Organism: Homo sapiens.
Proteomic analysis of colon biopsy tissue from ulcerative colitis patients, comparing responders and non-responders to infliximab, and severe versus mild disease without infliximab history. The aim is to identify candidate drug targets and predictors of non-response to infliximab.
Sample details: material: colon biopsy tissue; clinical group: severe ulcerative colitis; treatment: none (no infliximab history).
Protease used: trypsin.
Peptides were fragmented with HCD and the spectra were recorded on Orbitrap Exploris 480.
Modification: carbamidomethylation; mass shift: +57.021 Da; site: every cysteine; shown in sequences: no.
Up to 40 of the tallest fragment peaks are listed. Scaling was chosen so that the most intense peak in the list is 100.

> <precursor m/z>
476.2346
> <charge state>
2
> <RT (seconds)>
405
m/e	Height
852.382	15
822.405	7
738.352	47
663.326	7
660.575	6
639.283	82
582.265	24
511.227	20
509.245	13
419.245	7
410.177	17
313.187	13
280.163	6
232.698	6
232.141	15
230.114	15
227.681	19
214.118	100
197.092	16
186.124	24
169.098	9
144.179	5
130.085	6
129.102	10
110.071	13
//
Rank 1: VNVGAGSHPN (prob. 99%)
Modifications: none; Bonds covered: 5 of 9; Protein match: Filamin-A (FLNA, P21333); Protein's organism: Homo sapiens; Observed mass: 950.455 Da; Cleavage: one end was not made by the enzyme; Stretches of unproven order: V1-N2, G6-H8, P9-N10
Ions assigned:
214.118  b2
639.283  y7
738.352  y8
582.265  y6
186.124  a2
511.227  y5
197.092  b2-NH3
230.114  y2
110.071  imm(H)
313.187  b3